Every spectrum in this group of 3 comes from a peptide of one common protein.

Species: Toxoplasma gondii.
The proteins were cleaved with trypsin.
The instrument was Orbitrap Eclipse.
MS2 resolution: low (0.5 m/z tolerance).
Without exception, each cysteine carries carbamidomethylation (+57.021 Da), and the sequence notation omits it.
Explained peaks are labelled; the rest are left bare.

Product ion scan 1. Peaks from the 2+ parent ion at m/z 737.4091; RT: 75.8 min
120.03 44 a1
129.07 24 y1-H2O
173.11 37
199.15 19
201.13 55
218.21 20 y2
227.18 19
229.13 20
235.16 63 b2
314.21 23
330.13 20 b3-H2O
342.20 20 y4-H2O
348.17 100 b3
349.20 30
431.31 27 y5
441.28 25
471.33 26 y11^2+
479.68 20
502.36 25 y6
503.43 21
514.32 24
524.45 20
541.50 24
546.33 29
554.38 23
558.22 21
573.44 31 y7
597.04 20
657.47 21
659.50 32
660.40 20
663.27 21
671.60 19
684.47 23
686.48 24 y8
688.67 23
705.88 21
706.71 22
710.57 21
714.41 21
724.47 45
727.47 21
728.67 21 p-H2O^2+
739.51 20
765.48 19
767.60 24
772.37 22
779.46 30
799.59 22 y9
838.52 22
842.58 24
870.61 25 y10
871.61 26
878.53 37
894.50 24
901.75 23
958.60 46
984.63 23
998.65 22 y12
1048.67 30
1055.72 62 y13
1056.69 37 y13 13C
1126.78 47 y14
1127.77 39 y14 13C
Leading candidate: M[Oxidation]SLAGGAALLAAAAAAK
Assignment confidence: very high, 99%

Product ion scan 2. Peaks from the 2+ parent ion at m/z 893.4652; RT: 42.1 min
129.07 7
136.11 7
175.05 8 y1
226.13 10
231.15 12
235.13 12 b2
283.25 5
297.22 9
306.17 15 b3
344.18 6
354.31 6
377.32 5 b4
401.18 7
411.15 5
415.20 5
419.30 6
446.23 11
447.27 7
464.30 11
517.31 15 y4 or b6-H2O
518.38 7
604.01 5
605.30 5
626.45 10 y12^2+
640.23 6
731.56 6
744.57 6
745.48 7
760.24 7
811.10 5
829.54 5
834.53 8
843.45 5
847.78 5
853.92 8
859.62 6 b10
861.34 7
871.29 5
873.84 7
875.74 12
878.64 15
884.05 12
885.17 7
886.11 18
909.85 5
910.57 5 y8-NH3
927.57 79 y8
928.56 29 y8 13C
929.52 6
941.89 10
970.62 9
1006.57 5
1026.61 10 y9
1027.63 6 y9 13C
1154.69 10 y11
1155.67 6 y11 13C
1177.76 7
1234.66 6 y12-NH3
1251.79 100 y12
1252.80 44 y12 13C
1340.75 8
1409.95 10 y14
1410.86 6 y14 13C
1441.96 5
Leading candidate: YAAAGTPGAVPNAQTQLR
Assignment confidence: very high, 99%

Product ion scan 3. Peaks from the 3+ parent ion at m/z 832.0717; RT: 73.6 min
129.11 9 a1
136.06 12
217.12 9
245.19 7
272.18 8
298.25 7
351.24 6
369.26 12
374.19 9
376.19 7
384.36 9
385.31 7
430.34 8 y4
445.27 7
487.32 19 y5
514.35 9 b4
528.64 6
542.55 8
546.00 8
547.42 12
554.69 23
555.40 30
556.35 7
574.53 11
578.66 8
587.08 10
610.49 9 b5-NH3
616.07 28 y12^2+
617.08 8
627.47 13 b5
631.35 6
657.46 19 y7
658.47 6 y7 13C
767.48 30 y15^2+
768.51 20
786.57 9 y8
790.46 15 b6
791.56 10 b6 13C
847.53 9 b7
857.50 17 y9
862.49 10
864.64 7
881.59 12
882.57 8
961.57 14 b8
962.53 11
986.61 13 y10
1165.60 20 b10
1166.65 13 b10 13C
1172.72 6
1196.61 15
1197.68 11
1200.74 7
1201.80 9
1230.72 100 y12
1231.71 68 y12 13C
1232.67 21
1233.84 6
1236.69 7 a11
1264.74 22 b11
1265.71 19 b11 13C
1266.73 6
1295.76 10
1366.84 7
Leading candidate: RLEDIYGNM[Oxidation]GVPFEAEGIGPTGR
Assignment confidence: very high, 99%

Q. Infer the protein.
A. Cyclic nucleotide-binding domain-containing protein (TGME49_219070, S8EN17).